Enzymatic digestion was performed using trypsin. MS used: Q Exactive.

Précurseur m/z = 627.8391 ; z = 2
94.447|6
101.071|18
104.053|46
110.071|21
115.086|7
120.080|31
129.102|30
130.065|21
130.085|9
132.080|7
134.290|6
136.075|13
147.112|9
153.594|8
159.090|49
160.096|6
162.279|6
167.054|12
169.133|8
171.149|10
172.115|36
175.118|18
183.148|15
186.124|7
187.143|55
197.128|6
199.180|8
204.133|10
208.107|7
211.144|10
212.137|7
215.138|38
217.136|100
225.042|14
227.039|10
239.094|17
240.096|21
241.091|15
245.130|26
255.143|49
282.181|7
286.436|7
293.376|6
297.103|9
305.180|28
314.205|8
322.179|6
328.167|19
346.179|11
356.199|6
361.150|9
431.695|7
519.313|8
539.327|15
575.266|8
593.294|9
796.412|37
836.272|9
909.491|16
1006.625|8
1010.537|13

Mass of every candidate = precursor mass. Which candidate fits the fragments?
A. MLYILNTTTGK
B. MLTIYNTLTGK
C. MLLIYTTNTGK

Option B, MLTIYNTLTGK. Matched b and y ions: 5 for A, 9 for B and 5 for C.

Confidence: 0.99
Annotation:
104.053  imm. M
129.102  y1-H2O
130.085  y1-NH3
136.075  imm. Y
147.112  y1
186.124  y2-H2O
204.133  y2
217.136  a2
245.130  b2
305.180  y3
328.167  b3-H2O
346.179  b3
519.313  y5
796.412  y7
909.491  y8
1010.537  y9